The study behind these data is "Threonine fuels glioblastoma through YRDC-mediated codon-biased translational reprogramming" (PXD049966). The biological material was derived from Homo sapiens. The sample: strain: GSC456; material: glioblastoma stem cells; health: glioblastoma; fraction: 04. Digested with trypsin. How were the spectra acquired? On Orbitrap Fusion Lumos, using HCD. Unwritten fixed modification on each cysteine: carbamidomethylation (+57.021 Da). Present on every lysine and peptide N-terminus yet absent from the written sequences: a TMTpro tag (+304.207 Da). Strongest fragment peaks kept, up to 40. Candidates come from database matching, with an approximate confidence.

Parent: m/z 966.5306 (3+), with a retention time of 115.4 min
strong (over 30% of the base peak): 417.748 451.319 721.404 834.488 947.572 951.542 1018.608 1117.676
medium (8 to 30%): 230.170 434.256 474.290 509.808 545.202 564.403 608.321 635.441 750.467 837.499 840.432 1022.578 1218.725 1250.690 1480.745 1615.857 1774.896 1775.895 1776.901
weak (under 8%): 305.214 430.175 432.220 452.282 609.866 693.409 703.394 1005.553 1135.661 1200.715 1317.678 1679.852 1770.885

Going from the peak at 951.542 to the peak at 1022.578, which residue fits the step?
The peaks are 71.036 apart, matching alanine (A) with residue mass 71.037.

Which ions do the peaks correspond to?
whole tag = 305.214, internal-PANM[+15.9949] = 430.175, b1 = 434.256, y1 = 451.319, internal-PANM[+15.9949]D = 545.202, y2 = 564.403, b3 = 608.321, y3 = 635.441, a4 = 693.409, b4-18 = 703.394, b4 = 721.404, y4 = 750.467, b5 = 834.488, y5 = 837.499, y13^2 = 840.432, b6 = 947.572, y6 = 951.542, y7-17 = 1005.553, b7 = 1018.608, y7 = 1022.578, b8 = 1117.676, y8 = 1135.661, b9-18 = 1200.715, b9 = 1218.725, y9 = 1250.690, y13-64 = 1615.857, y13 = 1679.852

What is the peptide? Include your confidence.
ESSLILAVTPANM[+15.9949]DLANSDALK (99%)

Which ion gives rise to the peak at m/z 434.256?
Ion b1 is the peak at m/z 434.256: the first residue (E), charge 1+.